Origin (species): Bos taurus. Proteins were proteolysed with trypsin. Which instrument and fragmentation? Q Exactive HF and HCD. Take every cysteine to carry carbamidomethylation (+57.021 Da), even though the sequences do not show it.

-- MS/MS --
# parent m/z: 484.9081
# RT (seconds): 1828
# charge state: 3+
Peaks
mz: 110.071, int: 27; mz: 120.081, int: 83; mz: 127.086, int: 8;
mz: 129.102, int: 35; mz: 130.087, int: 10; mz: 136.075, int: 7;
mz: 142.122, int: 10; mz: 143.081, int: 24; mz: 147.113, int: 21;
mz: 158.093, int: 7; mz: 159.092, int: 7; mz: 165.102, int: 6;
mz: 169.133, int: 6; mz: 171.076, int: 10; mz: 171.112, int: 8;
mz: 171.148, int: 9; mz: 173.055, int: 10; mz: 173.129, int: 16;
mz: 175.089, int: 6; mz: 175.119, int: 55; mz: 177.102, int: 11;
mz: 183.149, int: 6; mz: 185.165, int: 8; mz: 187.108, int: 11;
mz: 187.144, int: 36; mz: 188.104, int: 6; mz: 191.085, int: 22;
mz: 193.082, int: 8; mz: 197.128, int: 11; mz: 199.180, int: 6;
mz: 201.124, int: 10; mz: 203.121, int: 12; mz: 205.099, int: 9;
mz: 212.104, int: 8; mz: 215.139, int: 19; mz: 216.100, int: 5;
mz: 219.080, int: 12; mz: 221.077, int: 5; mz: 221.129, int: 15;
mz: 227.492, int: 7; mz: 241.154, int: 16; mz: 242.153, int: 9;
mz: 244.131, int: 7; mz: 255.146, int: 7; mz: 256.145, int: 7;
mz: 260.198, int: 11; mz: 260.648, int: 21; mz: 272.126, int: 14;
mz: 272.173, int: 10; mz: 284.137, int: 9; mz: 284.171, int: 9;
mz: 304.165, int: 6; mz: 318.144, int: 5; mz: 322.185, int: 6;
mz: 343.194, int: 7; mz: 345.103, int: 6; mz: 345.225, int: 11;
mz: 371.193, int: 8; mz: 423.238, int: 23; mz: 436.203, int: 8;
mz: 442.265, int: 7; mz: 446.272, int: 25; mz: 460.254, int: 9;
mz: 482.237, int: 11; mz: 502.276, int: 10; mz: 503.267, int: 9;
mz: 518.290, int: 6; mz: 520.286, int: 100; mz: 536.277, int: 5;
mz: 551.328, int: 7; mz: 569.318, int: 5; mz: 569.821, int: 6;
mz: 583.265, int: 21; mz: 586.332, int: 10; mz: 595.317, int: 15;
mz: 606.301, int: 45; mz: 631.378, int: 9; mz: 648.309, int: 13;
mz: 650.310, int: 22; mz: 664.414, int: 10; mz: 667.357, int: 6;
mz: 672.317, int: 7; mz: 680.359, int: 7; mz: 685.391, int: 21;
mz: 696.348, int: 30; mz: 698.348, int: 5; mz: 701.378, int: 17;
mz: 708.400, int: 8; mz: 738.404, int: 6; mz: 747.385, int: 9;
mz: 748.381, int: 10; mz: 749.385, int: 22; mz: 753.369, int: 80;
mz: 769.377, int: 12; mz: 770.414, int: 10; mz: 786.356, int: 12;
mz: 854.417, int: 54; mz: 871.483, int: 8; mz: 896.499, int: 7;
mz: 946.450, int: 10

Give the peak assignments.
y1 +R at 175.12; y2 +F at 322.19; y3 +T at 423.24; y4 +P at 520.29; y4^2 at 260.65; y5 +F at 667.36; b3 +VKD at 343.19; b4 +V at 442.27; b6 +N(+0.98)D at 672.32; b7 +N at 786.36; y1-NH3 at 158.09; y4-H2O at 502.28; y4-NH3 at 503.27; internal N(+0.98)DN at 345.10; imm(F) at 120.08

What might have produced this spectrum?
VKDVN(+0.98)DNFPTFR
P(correct): 90%
Other possibilities: VKDVNDN(+0.98)FPTFR, probability 10%
Same sequence; the site is what is uncertain.

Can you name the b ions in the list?
b3, b4, b6 and b7.

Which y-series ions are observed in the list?
y1, y2, y3, y4 and y5.